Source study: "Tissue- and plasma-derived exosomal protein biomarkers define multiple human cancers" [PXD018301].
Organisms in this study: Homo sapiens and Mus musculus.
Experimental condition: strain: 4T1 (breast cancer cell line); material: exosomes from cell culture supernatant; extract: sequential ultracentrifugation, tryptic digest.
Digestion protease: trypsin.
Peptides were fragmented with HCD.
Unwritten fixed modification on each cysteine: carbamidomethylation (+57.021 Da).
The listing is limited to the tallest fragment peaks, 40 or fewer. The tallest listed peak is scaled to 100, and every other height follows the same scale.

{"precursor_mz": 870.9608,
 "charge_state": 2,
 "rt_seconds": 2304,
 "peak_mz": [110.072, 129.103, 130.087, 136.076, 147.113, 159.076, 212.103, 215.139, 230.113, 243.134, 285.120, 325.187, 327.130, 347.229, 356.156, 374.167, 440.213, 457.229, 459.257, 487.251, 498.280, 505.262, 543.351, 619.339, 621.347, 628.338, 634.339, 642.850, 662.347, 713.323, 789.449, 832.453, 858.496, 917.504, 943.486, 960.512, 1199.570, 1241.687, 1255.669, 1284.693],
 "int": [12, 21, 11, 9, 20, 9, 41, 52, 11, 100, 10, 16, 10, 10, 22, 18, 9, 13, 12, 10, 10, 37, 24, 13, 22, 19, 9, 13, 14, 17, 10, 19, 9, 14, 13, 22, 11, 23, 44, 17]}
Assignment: LEVDPNIQAVR[Deamidated]TQEK (confidence 90%)
Mass error: +1.0 ppm | Matched intensity: 59% | Bond coverage: 7 of 14 | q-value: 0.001
Annotation: 129.10 y1-18, 130.09 y1-17, 147.11 y1, 212.10 internal PN, 215.14 a2, 230.11 internal TQ, 243.13 b2, 325.19 internal PNI, 327.13 internal DPN, 440.21 internal DPNI, 457.23 b4, 487.25 y4-18, 505.26 y4, 634.34 y11-17^2, 642.85 y11^2, 662.35 y5, 832.45 y7, 943.49 y8-17, 960.51 y8, 1284.69 y11